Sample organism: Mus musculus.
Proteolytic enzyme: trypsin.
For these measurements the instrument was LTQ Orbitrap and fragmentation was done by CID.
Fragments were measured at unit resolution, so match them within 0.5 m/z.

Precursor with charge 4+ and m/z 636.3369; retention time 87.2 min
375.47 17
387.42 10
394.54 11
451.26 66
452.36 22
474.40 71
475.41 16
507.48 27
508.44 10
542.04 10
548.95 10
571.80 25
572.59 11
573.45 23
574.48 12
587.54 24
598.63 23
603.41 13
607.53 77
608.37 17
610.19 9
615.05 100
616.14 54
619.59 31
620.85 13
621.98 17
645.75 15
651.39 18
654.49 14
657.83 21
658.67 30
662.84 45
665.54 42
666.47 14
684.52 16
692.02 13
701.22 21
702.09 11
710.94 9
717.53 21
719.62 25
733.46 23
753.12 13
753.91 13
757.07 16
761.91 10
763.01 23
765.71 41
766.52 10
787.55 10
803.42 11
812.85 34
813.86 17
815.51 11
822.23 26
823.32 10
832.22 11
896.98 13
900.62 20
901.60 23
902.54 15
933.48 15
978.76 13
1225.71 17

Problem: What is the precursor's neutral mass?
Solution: Using (m/z − 1.00728) × 4, the mass is 2541.318 Da.

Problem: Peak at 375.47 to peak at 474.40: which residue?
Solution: Difference 98.93, in line with valine (V) (residue mass 99.07).

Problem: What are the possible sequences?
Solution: M[Oxidation]GVEAVIALLEATPETPAC[Carbamidomethyl]VVSLR
ID confidence: 0.99
Not ruled out: none

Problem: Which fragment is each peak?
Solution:
ion	m/z
y3+	375.47
y4+	474.40
y4+ isotope	475.41
y5+	573.45
y5+ isotope	574.48
b6+	603.41
b12++	607.53
y11++	615.05
b13++	657.83
y12++	665.54
y13++	701.22
y6+	733.46
y14++	765.71
b8+	787.55
y15++	822.23
b9+	900.62
y8+	901.60
y8+ isotope	902.54

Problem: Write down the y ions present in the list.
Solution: y3, y4, y5, y6, y8, y11, y12, y13, y14 and y15.

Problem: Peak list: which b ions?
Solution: b6, b8, b9, b12 and b13.